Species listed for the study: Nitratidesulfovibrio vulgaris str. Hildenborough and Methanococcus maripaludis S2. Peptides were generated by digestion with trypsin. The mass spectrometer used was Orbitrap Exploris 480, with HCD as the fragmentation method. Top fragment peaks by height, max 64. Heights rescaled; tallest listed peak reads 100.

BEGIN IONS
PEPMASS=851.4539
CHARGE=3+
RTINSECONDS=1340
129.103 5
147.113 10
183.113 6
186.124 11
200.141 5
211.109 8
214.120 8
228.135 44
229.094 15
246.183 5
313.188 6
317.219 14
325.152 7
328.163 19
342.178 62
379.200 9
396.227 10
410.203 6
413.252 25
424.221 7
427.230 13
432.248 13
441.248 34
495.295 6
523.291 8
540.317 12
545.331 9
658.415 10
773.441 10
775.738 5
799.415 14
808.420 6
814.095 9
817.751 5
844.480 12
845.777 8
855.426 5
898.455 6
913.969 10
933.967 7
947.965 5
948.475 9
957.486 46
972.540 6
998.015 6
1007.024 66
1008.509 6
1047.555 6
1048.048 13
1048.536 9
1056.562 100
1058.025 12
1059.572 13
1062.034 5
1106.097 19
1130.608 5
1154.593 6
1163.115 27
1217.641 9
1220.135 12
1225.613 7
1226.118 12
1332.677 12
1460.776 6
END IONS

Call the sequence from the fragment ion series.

Neutral mass 2551.340 Da (precursor m/z 851.4539, 3+).

The y series goes from the C-terminus, and its starting value is water plus a proton (19.018):
y1 147.113: +128.095 = K
y2 246.183: +99.070 = V
y3 317.219: +71.036 = A
y4 432.248: +115.029 = D
y5 545.331: +113.083 = L/I
y6 658.415: +113.084 = L/I
y7 773.441: +115.026 = D
y8 844.480: +71.039 = A
y9 972.540: +128.060 = Q
y10 1059.572: +87.032 = S
y11 1130.608: +71.036 = A
y12 1217.641: +87.033 = S
y13 1332.677: +115.036 = D
y14 1460.776: +128.099 = K
From the last y ion up to MH+: 1091.57 = a gap (residues unknown)

b ions: N-terminus first, starting mass one proton (1.007):
b2 228.135: +227.128 = a gap that may be A + R, or L/I + N, or Q + V (this step gives no order)
b3 342.178: +114.043 = N
b4 441.248: +99.070 = V
b5 540.317: +99.069 = V

The complement of y 1460.776 lies 552.26 from b 540.317: a gap (residues unknown)

Together the steps give <gap 227.128>NVV<gap 552.26>KDSASQADLLDAVK, with each open stretch written as its mass. Leu and Ile weigh the same, so both are written L.

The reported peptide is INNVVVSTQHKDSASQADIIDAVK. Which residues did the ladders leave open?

IN weighs 227.127, for the gap of 227.128.
VSTQH weighs 552.266, for the gap of 552.26.
Peptide mass: 2551.324 Da (calculated).

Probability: 99%
Fragment assignments: 1056.562 (y20++), 1007.024 (y19++), 342.178 (b3+), 957.486 (y18++), 228.135 (b2+), 441.248 (b4+), 1163.115 (y22++), 413.252 (a4+), 1106.097 (y21++), 328.163 (internal NNV), 229.094 (internal NN), 799.415 (y15++), 317.219 (y3+), 1059.572 (y10+), 432.248 (y4+), 1048.048 (y20-NH3++), 427.230 (internal NNVV), 1220.135 (y23++), 844.480 (y8+), 1332.677 (y13+), 540.317 (b5+), 186.124 (internal NV-CO), 913.969 (y17++), 773.441 (y7+), 658.415 (y6+), 147.113 (y1+), 545.331 (y5+), 948.475 (y18-H2O++), 1217.641 (y12+), 845.777 (prec-NH3+++), 211.109 (b2-NH3+), 214.120 (internal NV), 523.291 (b5-NH3+), 424.221 (b4-NH3+), 325.152 (b3-NH3+), 1047.555 (y20-H2O++), 313.188 (internal NVV), 1460.776 (y14+), 998.015 (y19-H2O++), 1154.593 (y22-NH3++), 972.540 (y9+), 129.103 (y1-H2O+), 947.965 (b18++), 200.141 (a2+), 1130.608 (y11+), 775.738 (y22+++), 246.183 (y2+)